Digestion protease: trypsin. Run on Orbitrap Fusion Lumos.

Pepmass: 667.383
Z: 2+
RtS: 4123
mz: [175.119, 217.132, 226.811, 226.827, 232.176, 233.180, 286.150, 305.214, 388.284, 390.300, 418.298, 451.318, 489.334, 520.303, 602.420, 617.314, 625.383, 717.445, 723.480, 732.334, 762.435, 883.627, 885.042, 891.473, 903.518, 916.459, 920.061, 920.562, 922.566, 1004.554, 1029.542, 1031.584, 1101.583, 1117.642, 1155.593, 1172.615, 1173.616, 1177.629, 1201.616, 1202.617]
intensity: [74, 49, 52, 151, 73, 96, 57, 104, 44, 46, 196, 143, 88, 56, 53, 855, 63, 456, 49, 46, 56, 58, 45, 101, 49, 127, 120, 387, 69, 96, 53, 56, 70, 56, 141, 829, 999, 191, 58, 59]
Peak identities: y1+ 175.12 | y2-NH3+ 286.15 | whole tag 305.21 | a1+ 390.30 | b1+ 418.30 | b2+ 489.33 | b3+ 602.42 | y4+ 617.31 | b4+ 717.45 | y5+ 732.33 | b5+ 903.52 | y7+ 916.46 | b6+ 1031.58
Likeliest peptide: [TMTpro]-LALDWQQR
Confidence: near certain, 99%
Lower-ranked matches: none in contention
PTMs: a TMTpro tag on the N-terminus
Cleavages seen: 7 of 7
Neutral mass: 1332.751 Da
Probable co-eluting peptide: [TMTpro]-SQLEEIIK[TMTpro]K[TMTpro] (3+), giving y1+ 451.32 | b2+ 520.30 | b4+ 762.44 | b5+ 891.47 | b6+ 1004.55 | b7+ 1117.64